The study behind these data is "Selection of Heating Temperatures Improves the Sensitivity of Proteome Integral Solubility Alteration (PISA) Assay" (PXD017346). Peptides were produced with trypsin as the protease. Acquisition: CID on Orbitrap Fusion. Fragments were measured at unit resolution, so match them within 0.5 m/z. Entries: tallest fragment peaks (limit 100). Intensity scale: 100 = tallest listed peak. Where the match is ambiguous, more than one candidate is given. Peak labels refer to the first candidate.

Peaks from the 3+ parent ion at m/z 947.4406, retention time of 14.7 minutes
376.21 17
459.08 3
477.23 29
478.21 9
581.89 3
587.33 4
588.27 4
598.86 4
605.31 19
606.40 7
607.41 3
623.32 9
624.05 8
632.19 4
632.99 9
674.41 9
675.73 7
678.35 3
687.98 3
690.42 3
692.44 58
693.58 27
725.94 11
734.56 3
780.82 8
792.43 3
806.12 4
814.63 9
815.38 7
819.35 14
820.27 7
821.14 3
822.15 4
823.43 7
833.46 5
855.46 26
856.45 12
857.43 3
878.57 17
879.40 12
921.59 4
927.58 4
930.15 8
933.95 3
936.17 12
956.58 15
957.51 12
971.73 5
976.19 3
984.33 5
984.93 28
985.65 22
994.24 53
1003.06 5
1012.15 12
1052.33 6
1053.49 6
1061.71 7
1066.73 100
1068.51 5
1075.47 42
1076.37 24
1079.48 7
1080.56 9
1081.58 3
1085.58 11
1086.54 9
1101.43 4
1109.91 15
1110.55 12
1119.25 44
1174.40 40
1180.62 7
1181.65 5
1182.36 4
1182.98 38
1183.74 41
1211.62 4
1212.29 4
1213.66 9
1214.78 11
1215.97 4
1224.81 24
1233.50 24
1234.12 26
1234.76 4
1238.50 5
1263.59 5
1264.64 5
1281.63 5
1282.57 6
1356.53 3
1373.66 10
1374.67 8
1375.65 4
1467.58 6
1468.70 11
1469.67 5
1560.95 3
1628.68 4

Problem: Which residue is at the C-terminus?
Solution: Lysine, K.

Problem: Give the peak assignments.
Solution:
y1	376.21
y2	477.23
y2 iso1	478.21
y3-18	587.33
y3	605.31
y3 iso1	606.40
y4-18	674.41
b3	690.42
y4	692.44
y4 iso1	693.58
b9^2	734.56
y10^2	780.82
b10^2	814.63
b4	819.35
b4 iso1	820.27
y5	855.46
y5 iso1	856.45
b11^2	878.57
y6	956.58
y7-17	1068.51
b6	1079.48
y7	1085.58
y7 iso1	1086.54
b15-17^2 or b15-18^2	1109.91
b7	1180.62
b7 iso1	1181.65
b16^2	1182.98
y8	1213.66
b17^2	1233.50
b8-18	1263.59
b8-18 iso1	1264.64
b8	1281.63
y9	1373.66
y9 iso1	1374.67
b9	1467.58

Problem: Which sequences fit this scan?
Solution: (tmt)-HYC(cam)EPYTTWC(cam)QETYSQTK(tmt)
Confidence: very high, 99%

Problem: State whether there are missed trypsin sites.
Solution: It has none.

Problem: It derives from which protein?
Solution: MICOS complex subunit MIC26 (APOO, Q9BUR5), residues 69 to 86.

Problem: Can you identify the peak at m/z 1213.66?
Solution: Ion y8 is the peak at m/z 1213.66: the last 8 residues (QETYSQTK), charge 1+.